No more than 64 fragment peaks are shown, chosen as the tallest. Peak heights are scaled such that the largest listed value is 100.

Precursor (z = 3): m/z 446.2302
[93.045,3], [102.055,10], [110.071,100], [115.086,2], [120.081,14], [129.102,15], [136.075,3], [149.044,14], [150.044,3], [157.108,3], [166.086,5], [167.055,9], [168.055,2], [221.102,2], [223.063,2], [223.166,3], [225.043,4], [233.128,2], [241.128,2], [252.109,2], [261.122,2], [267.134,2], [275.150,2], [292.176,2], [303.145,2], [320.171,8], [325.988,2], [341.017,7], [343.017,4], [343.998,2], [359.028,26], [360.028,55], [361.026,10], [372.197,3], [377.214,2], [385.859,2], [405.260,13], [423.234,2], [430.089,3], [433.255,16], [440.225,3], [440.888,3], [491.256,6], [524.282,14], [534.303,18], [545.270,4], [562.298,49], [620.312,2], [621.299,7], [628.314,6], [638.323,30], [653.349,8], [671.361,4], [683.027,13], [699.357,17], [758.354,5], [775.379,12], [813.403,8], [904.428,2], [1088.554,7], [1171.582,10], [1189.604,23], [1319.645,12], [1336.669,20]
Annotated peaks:
y1 166.09
y2 267.13
y3 423.23
y4 524.28
y5 638.32
y6 775.38
y7 904.43
b2 320.17
b3 433.26
b4 562.30
b5 699.36
b6 813.40
y5-H2O 620.31
y5-NH3 621.30
y6-NH3 758.35
b2-NH3 303.15
b4-NH3 545.27
a2 292.18
a3 405.26
a4 534.30
a5 671.36
precursor-H2O+++ 440.23
precursor 1336.67
internal HN 252.11
internal NTR 372.20
imm E 102.06
imm H 110.07
imm F 120.08
imm Y 136.08
Possible peptides:
1) RYIEHNTRTF (very strong, 99%)
Mods: none
Formula: C59H89N19O17
Calculated monoisotopic mass: 1335.6684 Da
Precursor mass error: +0.3 ppm
Share of listed intensity explained: 58%
Bonds covered: 8 of 9
From protein: PH-interacting protein (PHIP, Q8WWQ0)
Organism: Homo sapiens
Measured neutral mass: 1335.669 Da
Residues the ladder does not order: R1-Y2

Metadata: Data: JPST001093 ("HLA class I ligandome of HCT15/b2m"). The specimen is from Homo sapiens. Which protease was used? None; the peptides were measured undigested. Mass spectrometer used: Q Exactive.